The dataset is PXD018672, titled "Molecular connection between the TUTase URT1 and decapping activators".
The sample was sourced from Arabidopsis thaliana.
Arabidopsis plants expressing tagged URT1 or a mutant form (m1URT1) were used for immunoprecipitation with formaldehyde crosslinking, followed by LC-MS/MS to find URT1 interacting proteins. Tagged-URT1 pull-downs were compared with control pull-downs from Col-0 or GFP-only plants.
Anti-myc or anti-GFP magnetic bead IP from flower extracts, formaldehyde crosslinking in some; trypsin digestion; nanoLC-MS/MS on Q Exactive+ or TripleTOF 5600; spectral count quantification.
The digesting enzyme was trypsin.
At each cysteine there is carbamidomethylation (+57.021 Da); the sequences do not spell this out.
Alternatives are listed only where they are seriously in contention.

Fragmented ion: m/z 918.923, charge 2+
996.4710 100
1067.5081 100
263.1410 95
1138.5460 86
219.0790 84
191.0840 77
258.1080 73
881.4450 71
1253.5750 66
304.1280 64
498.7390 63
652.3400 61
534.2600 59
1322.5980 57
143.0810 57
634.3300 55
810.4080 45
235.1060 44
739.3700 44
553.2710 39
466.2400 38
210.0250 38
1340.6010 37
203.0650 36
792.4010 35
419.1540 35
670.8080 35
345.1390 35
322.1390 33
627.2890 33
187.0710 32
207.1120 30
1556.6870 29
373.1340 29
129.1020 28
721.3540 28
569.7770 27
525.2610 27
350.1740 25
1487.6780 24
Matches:
  GASLHSVSAADAADSFSML (confidence 0.99)
Molecular formula: C77H121N21O29S; Share of listed intensity explained: 94%; Cleavages seen: 13 of 18; Measured neutral mass: 1835.831 Da; Peptide ends: one end was not made by the enzyme
Peak assignments:
996.4710 100 [b11]
1067.5081 100 [b12]
263.1410 95 [y2]
1138.5460 86 [b13]
219.0790 84 [int. SM]
191.0840 77 [int. SM-CO]
258.1080 73 [int. AAD]
881.4450 71 [b10]
1253.5750 66 [b14]
304.1280 64 [int. SFS-H2O]
498.7390 63 [b11++]
652.3400 61 [b7]
534.2600 59 [b12++]
1322.5980 57 [b15-H2O]
143.0810 57 [int. AA]
634.3300 55 [b7-H2O]
810.4080 45 [b9]
235.1060 44 [int. SF]
739.3700 44 [b8]
553.2710 39 [b6]
466.2400 38 [b5]
210.0250 38 [?]
1340.6010 37 [b15]
203.0650 36 [int. DS]
792.4010 35 [b9-H2O]
419.1540 35 [?]
670.8080 35 [b15++]
345.1390 35 [int. SAAD]
322.1390 33 [int. SFS]
627.2890 33 [b14++]
187.0710 32 [int. AD]
207.1120 30 [int. SF-CO]
1556.6870 29 [b17-H2O]
373.1340 29 [int. DAAD]
129.1020 28 [?]
721.3540 28 [b8-H2O]
569.7770 27 [b13++]
525.2610 27 [?]
350.1740 25 [y3]
1487.6780 24 [b16]